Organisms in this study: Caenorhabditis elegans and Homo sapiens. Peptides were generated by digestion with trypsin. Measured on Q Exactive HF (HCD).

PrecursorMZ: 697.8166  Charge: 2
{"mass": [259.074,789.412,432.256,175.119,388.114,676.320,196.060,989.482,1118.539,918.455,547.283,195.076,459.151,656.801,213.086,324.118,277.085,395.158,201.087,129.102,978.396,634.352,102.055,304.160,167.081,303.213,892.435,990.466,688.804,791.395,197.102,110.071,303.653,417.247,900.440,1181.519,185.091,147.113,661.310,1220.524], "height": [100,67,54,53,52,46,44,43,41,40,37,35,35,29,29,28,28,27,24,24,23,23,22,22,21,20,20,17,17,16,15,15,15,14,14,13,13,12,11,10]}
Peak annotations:
- 175.119: y(1)
- 978.396: b(9)
- 102.055: imm. E
- 304.160: y(2)
- 892.435: y(8)
- 688.804: precursor-H2O^2
- 791.395: y(7)
- 197.102: b(2)-NH3
- 417.247: y(3)
- 1181.519: y(10)
- 1220.524: b(11)
Sequences that fit:
  GRC[+57.0215]ETSASELER (0.99)
Modifications: carbamidomethylation on C3 | Intensity explained: 19% | From protein: Reduced folate transporter (SLC19A1, P41440) | Location: 218-229 | Precursor neutral mass: 1393.619 Da
Probably mixed in: EM[+15.9949]EAELEDERK, 2+, precursor 697.81. Ions: y(1) 147.113, b(2) 277.085, y(2) 303.213, y(3) 432.256, y(4) 547.283, y(6) 789.412, y(7) 918.455, y(9) 1118.539